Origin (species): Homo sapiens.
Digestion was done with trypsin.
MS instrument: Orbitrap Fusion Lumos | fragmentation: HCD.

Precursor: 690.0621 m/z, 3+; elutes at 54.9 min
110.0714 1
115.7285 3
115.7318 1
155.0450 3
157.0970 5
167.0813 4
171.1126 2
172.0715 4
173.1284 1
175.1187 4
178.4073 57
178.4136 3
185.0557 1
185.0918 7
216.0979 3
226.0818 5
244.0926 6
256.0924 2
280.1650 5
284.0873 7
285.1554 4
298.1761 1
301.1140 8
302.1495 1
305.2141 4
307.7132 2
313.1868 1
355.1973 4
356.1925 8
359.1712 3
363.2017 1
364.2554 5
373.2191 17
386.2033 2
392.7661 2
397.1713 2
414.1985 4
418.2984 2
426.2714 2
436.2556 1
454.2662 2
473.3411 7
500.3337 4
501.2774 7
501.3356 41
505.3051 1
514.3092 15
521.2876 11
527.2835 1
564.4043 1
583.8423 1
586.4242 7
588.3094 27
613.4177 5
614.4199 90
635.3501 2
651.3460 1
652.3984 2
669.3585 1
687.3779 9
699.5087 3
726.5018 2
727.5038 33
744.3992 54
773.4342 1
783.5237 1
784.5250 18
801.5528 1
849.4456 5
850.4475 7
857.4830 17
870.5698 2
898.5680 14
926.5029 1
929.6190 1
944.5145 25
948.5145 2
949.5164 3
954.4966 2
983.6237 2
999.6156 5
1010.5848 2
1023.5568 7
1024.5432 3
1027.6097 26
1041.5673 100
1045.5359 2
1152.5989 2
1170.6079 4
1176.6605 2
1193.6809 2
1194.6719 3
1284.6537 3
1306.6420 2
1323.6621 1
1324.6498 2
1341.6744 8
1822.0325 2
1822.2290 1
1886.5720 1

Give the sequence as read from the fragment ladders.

For precursor m/z 690.0621 and charge 3+: neutral mass 2067.164 Da.

y ladder, read from the C-terminal end, beginning with water plus a proton (19.018):
y1 175.1187: +156.1009 = R
y3 373.2191: +198.1004 = maybe P + T; order not shown
y4 501.2774: +128.0583 = Q
y5 588.3094: +87.0320 = S
y6 687.3779: +99.0685 = V
y7 744.3992: +57.0213 = G
y8 857.4830: +113.0838 = L/I
y9 944.5145: +87.0315 = S
y10 1041.5673: +97.0528 = P
y11 1170.6079: +129.0406 = E
y12 1284.6537: +114.0458 = N
y13 1341.6744: +57.0207 = G
Difference between MH+ and the last y ion: 726.50 = a stretch that the mass alone does not identify

Starting from a proton (1.007), the b series reads from the N-terminus:
b2 501.3356: +500.3283 = maybe P + V, after taking off the terminal +304.21; order not shown
b3 614.4199: +113.0843 = L/I
b4 727.5038: +113.0839 = L/I
b5 784.5250: +57.0212 = G
b6 898.5680: +114.0430 = N
b7 1027.6097: +129.0417 = E

Putting the steps together: [500.3283 Da]LLGNEPSLGVSQ[198.1004 Da]R. This is not a full sequence. Each L may be isoleucine.

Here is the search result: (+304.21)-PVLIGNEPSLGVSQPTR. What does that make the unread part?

500.3283: (+304.21)-PV, 500.328 by calculation
198.1004: PT, 198.100 by calculation
Calculated mass 2067.165 Da; observed 2067.164 Da.

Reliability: secure
Fragment ions: GV internal 157.10, PS-H2O internal 167.08, IG internal 171.11, GN internal 172.07, y1 175.12, PS internal 185.09, SQ internal 216.10, NE-H2O internal 226.08, NE internal 244.09, PSL-H2O internal 280.17, IGN internal 285.16, PSL internal 298.18, GNE internal 301.11, tag ion 305.21, PSLG internal 355.20, y3-NH3 356.19, y3 373.22, IGNE internal 414.20, PSLGV internal 454.27, a2 473.34, y4 501.28, b2 501.34, y10++ 521.29, a3 586.42, y5 588.31, b3 614.42, y6 687.38, a4 699.51, b4 727.50, y7 744.40, b5 784.53, y8 857.48, a6 870.57, b6 898.57, y9-H2O 926.50, y9 944.51, a7 999.62, b7-NH3 1010.58, y10-H2O 1023.56, y10-NH3 1024.54, b7 1027.61, y10 1041.57, y11-H2O 1152.60, y11 1170.61, b9-H2O 1193.68, b9-NH3 1194.67, y12 1284.65, y13-H2O 1323.66, y13-NH3 1324.65, y13 1341.67